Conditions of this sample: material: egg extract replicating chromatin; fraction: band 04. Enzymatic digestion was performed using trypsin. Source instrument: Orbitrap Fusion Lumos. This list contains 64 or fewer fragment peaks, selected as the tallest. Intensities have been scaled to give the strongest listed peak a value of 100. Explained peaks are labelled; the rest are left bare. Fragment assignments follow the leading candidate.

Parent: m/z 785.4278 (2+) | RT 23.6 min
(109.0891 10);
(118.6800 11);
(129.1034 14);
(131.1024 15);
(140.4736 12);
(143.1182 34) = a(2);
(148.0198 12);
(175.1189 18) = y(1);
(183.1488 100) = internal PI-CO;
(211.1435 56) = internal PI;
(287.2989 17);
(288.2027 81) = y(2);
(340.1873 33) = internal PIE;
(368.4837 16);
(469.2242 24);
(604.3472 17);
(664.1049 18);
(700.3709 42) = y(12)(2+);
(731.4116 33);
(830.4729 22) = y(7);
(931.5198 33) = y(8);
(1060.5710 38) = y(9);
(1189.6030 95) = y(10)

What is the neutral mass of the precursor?
Neutral mass = 2 × (m/z − 1.00728) = 1568.841 Da.

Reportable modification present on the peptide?
No.

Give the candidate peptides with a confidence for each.
AVPIEETVQSLDIR
Estimated probability: 99%
Next best: nothing close

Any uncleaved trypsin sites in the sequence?
None were missed.

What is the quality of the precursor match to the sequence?
Theoretical m/z 785.4278; mass error 0.0 ppm.

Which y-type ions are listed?
y1, y2, y7, y8, y9, y10 and y12.